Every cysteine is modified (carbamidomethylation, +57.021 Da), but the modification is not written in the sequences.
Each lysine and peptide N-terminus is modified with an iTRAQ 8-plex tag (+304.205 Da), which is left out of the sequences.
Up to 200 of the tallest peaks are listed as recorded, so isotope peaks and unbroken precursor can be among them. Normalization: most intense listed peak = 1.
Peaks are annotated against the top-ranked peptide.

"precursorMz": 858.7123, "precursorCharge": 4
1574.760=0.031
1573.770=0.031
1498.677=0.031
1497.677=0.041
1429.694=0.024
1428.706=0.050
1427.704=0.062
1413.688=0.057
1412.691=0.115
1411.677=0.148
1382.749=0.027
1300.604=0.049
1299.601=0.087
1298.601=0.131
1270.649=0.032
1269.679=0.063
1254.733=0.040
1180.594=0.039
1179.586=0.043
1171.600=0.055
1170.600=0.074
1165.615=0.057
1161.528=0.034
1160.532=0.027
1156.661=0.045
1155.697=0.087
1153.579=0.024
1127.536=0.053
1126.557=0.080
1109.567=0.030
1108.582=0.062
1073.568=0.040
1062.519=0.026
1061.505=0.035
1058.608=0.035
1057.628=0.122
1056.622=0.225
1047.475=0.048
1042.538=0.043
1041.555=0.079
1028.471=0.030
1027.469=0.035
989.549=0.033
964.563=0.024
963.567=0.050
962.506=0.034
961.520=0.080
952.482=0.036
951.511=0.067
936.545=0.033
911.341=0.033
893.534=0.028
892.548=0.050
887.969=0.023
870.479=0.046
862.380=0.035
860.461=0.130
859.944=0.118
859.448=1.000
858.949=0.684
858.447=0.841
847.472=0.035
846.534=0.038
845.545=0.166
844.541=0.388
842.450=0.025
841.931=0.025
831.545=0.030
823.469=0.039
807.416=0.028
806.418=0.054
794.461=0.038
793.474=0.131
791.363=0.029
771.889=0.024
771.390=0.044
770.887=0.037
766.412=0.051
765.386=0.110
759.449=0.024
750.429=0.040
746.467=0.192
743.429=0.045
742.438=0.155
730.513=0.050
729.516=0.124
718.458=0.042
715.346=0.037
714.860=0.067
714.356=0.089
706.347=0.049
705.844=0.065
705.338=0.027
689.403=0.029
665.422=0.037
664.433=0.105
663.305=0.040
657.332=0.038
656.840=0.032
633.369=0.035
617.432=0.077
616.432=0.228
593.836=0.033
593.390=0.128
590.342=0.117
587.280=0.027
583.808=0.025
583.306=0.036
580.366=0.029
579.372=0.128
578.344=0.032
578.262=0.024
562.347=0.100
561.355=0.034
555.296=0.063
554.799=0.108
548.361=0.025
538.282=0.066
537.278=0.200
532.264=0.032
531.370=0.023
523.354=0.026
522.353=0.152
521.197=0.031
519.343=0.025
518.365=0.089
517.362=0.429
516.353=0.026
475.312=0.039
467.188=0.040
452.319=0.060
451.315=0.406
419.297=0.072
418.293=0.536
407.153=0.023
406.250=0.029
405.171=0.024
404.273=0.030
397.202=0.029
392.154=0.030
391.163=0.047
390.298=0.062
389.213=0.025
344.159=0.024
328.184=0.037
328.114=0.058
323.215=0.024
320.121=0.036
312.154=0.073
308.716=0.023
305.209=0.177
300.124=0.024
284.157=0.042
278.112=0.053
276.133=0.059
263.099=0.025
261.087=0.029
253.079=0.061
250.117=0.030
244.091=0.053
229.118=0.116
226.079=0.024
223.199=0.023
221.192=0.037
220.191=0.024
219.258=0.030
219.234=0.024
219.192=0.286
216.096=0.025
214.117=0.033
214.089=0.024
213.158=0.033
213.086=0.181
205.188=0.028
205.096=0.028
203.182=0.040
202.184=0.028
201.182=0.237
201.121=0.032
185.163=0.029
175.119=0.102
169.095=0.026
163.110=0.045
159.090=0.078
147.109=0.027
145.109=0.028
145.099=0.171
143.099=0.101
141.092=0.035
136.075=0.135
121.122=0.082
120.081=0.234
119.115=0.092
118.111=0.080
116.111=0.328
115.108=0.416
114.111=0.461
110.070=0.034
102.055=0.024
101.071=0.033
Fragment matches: 101.071 = imm Q; 102.055 = imm E; 114.111 = tag reporter; 115.108 = tag reporter; 116.111 = tag reporter; 118.111 = tag reporter; 119.115 = tag reporter; 121.122 = tag reporter; 136.075 = imm Y; 305.209 = tag ion; 312.154 = int PDV; 328.114 = int DPD; 328.184 = int VLD; 390.298 = a1; 392.154 = int NYN; 407.153 = int YNE; 418.293 = b1; 419.297 = b1 isotope; 451.315 = y1; 452.319 = y1 isotope; 517.362 = b2; 518.365 = b2 isotope; 521.197 = int NYNE; 562.347 = y2-NH3; 579.372 = y2; 616.432 = b3; 617.432 = b3 isotope; 729.516 = b4; 730.513 = b4 isotope; 742.438 = y3; 844.541 = b5; 845.545 = b5 isotope; 1041.555 = y6; 1056.622 = b7; 1057.628 = b7 isotope; 1153.579 = y7-NH3; 1155.697 = b8; 1170.600 = y7; 1171.600 = y7 isotope; 1179.586 = y17-H2O²⁺; 1269.679 = y8; 1382.749 = y9
Peptide call: LVVLDPDVVNYNEFQIVEGNQYQK
Conf.: confident
Mods: only the fixed ones
Elemental formula: C142[13C]14H243N37[15N]2O47
Calculated mass: 3430.8234 Da
Matched intensity: 35%
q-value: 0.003
Observed mass: 3430.820 Da

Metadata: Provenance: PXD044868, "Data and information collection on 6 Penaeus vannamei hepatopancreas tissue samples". The sample was prepared from Penaeus vannamei. For digestion, trypsin was used. The instrument was Q Exactive HF.